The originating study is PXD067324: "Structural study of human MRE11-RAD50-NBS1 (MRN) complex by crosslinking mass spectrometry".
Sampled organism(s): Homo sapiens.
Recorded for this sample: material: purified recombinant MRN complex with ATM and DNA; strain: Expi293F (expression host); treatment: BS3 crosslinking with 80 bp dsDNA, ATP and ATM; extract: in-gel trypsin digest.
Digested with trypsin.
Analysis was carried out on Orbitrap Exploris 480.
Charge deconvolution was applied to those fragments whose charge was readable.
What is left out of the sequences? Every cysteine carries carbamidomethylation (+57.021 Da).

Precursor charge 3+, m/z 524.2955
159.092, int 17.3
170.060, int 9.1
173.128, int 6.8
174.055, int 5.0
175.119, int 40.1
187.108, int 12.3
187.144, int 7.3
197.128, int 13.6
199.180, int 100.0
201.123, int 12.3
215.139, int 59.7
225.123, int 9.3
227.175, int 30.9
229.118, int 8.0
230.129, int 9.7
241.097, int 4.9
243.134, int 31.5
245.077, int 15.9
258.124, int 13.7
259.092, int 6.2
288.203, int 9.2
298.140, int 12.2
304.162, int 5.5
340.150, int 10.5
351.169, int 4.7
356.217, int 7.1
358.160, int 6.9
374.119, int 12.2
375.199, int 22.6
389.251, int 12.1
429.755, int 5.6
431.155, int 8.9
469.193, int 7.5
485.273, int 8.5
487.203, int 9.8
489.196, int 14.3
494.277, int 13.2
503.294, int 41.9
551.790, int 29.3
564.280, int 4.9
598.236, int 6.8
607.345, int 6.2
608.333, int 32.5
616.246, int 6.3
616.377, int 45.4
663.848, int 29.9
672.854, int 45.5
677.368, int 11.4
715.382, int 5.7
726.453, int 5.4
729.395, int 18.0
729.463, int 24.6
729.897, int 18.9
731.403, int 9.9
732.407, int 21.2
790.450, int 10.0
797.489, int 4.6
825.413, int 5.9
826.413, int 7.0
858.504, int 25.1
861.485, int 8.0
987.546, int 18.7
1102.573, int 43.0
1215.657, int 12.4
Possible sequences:
  ILELDQ[Deamidated]ELIKAER (0.99)
Modifications: deamidation on Q6; Chemical formula: C69H119N17O24; Calculated monoisotopic mass: 1569.8614 Da; Error: +2.1 ppm; Explained intensity: 74%; Bond coverage: 12 of 12; Protein: DNA repair protein RAD50 (RAD50, Q92878); Position in protein: 474-486; Protein's organism: Homo sapiens
Assigned peaks: 199.180 a2; 215.139 int(LE-CO); 672.854 y11 2+; 616.377 y5; 1102.573 y9; 503.294 y4; 175.119 y1; 608.333 y10 2+; 243.134 int(LE); 227.175 b2; 663.848 y11-H2O 2+; 551.790 y9 2+; 858.504 y7; 729.463 y6; 375.199 y3; 729.897 y12 2+ isotope; 987.546 y8; 729.395 y12 2+; 245.077 int(DQ[Deamidated]); 494.277 y8 2+; 1215.657 y10; 201.123 int(LD-CO); 374.119 int(DQ[Deamidated]E); 340.150 int(ELD-H2O); 487.203 int(ELDQ[Deamidated]); 225.123 int(LE-H2O); 485.273 y8-H2O 2+; 229.118 int(LD); 356.217 b3; 358.160 int(ELD); 259.092 int(Q[Deamidated]E); 429.755 y7 2+; 304.162 y2